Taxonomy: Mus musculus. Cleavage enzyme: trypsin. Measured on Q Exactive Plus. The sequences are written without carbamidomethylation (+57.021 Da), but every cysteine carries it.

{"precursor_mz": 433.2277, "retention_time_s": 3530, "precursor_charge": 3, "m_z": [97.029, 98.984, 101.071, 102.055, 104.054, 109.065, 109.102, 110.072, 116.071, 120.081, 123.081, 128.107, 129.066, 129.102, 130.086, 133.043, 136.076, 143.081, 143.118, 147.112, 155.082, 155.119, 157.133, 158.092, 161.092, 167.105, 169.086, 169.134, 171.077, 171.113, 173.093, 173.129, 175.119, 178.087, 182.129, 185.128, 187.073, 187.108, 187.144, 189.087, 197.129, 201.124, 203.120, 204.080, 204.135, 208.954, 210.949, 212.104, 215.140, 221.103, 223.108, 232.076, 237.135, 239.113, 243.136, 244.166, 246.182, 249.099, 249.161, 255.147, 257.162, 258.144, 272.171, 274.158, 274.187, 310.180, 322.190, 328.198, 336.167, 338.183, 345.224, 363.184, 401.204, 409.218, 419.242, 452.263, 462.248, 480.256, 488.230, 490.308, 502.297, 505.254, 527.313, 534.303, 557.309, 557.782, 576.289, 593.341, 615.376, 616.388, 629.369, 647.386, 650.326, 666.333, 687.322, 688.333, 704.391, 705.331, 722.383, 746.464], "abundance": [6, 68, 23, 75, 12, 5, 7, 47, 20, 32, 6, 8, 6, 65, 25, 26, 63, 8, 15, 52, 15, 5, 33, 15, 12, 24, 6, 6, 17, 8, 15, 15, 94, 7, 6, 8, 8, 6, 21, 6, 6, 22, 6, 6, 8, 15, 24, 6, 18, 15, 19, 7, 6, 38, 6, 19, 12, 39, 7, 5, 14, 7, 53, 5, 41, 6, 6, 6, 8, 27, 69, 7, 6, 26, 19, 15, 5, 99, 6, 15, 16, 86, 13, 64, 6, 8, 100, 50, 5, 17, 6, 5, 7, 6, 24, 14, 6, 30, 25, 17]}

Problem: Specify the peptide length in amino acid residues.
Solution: 12 residues.

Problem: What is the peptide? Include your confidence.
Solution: THVAALEACAVR
Confidence: 99%
Alternative assignments: none close

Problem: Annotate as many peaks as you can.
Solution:
ion	m/z
y1	175.119
y2	274.187
y3	345.224
y4	505.254
y5	576.289
y6	705.331
b2	239.113
b3	338.183
b4	409.218
b5	480.256
b6	593.341
b7	722.383
y1-NH3	158.092
y2-NH3	257.162
y3-NH3	328.198
y4-NH3	488.230
y6-H2O	687.322
b2-H2O	221.103
b5-H2O	462.248
a5	452.263
E immonium	102.055
H immonium	110.072
C(cam) immonium	133.043

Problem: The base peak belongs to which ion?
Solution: The m/z 576.289 peak is y5, meaning the last 5 residues (ACAVR), charge 1+.

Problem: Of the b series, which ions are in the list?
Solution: b2, b3, b4, b5, b6 and b7.

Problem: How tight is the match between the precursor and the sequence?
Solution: Compared with the calculated m/z (433.2276), the error amounts to +0.3 ppm.